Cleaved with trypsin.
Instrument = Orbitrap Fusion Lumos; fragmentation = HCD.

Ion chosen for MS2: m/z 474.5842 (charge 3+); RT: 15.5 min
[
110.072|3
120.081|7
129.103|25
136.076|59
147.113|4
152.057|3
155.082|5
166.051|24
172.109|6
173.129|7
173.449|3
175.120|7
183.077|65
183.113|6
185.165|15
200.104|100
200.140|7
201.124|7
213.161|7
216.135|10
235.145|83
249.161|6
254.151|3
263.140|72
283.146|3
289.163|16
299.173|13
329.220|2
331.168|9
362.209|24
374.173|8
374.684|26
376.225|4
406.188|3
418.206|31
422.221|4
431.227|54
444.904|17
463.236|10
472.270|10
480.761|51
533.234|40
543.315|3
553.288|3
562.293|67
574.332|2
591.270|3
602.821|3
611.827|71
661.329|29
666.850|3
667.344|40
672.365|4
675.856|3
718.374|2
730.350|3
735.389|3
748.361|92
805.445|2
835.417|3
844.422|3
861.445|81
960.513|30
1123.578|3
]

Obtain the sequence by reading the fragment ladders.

For the precursor at m/z 474.5842 in charge state 3+, the neutral mass is 1420.731 Da.

y ladder from the C-terminus, baseline water + proton = 19.018:
y1 175.120: +156.102 = R
y? 289.163: +114.043 = a mass that would fit N, or G + G
y? 418.206: +129.043 = E
y? 533.234: +115.028 = D
y? 661.329: +128.095 = K
y? 748.361: +87.032 = S
y? 861.445: +113.084 = L/I
y? 960.513: +99.068 = V
y? 1123.578: +163.065 = Y
Mass difference, last y ion to MH+: 298.16 = a gap, not read here

b fragments, read from the N-terminus, starting with one proton (1.007):
b2 200.104: +199.097 = perhaps A + Q (order unknown)
b3 299.173: +99.069 = V

So far the sequence reads <gap 199.097>VYVLSKDE<gap 114.043>R, with masses in place of the unread parts. Each L may be isoleucine.

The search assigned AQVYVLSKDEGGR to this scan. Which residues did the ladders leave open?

The gap of 199.097 is AQ, calculated 199.096.
The gap of 114.043 is GG, calculated 114.043.
The whole peptide comes to 1420.731 Da, against 1420.731 measured.

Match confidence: high
Assignments: b2 at 200.104, y7 at 748.361, int VY-CO at 235.145, y8 at 861.445, int VY at 263.140, y11^2 at 611.827, y10^2 at 562.293, b2-NH3 at 183.077, Y immonium at 136.076, y8^2 at 431.227, y9^2 at 480.761, y5 at 533.234, y12-NH3^2 at 667.344, y4 at 418.206, y9 at 960.513, y6 at 661.329, y7^2 at 374.684, int VYV at 362.209, y3 at 289.163, int VL-CO at 185.165, b3 at 299.173, int SK at 216.135, y6^2 at 331.168, int LS-CO at 173.129, y1 at 175.120, int LS at 201.124, int VL at 213.161, int LS-H2O at 183.113, a2 at 172.109, int YVL at 376.225, y8-H2O^2 at 422.221, y12^2 at 675.856, y7-H2O at 730.350, y8-NH3 at 844.422, y10-H2O^2 at 553.288, y10 at 1123.578, y12-H2O^2 at 666.850, y11-H2O^2 at 602.821, int LSK at 329.220